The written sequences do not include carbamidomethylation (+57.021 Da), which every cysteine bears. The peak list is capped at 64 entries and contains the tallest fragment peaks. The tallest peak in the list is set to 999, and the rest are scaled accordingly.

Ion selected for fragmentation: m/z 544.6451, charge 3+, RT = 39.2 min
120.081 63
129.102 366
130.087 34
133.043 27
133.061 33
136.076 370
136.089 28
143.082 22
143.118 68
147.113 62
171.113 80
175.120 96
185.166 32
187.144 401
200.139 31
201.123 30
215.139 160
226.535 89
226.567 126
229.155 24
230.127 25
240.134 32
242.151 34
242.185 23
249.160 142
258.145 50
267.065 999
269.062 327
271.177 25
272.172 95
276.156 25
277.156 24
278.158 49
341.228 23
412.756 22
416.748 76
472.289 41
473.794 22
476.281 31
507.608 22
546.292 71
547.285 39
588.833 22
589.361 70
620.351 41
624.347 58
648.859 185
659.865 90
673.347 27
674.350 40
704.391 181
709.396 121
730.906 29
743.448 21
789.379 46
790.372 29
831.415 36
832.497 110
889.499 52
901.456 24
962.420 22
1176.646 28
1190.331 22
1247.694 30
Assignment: TLVAASTVEKDIKEK - very strong
Chemical formula: C71H126N18O25; Calculated monoisotopic mass: 1630.9142 Da; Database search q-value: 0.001; Source protein: Large ribosomal subunit protein uL18 (rplR, A0ABX5QRI0); Observed mass: 1630.913 Da; Residues the ladder does not order: T1-L2, S6-V8, E9-K13
Peak annotations: 129.102 [y1-18], 130.087 [y1-17], 147.113 [y1], 187.144 [a2], 215.139 [b2], 242.151 [internal-VAA], 258.145 [y2-18], 276.156 [y2], 588.833 [y10^2], 624.347 [y11^2], 659.865 [y12^2], 709.396 [y13^2], 889.499 [y7], 1176.646 [y10], 1247.694 [y11]

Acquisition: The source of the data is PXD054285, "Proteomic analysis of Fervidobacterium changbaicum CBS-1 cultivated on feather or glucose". The sample under study is from Fervidobacterium changbaicum. Experimental condition: strain: CBS-1; genome: CP026721. The proteins underwent trypsin digestion. The peptides were measured on Orbitrap Exploris 480.